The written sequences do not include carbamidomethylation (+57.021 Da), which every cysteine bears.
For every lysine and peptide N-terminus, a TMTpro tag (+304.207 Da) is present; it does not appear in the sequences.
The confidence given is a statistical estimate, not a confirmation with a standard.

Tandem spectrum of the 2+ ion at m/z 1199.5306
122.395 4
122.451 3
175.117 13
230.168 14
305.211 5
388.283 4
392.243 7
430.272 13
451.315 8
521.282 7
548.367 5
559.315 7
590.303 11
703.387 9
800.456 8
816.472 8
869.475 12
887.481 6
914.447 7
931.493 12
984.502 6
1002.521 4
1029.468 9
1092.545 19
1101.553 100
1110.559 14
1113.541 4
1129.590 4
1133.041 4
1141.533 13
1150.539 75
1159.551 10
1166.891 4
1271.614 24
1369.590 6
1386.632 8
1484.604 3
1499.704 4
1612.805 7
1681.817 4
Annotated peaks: y1 (175.12), y4 (430.27), y5 (559.32), y7 (800.46), y12 (1369.59), y13 (1484.60), b1 (392.24), b2 (521.28), b5 (914.45), b6 (1029.47), y8-H3PO4 (869.48), y9-H3PO4 (984.50), y10-H3PO4 (1113.54), y12-H3PO4 (1271.61), y13-H3PO4 (1386.63), y14-H3PO4 (1499.70), y15-H3PO4 (1612.81), b3-H3PO4 (590.30), b4-H3PO4 (703.39), b5-H3PO4 (816.47), b6-H3PO4 (931.49), b7-H3PO4 (1002.52), prec-H3PO4++ (1150.54), intact tag (305.21)
First choice: SES(ph)LIDASEDS(ph)QLEAAIR
Est. probability: 0.95
PTMs: phosphorylation on S3 and phosphorylation on S11 | Monoisotopic mass: 2397.0674 Da | Error: -8.7 ppm | Order taken from the database: S3-I5, A7-S11, Q12-L13, A15-I17

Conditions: Species listed for the study: Homo sapiens and Bos taurus. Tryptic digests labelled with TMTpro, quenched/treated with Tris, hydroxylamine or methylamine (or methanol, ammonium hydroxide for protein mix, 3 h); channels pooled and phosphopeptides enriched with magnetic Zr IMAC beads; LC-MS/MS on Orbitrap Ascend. Experimental condition: strain: Expi293; material: cell line tryptic peptides; treatment: pooled quench conditions; extract: phosphopeptide enriched (Zr IMAC); pooled channels: Tris, hydroxylamine, methylamine quench. The proteins had been digested by trypsin. Spectra were acquired by HCD fragmentation; the instrument was Orbitrap Ascend.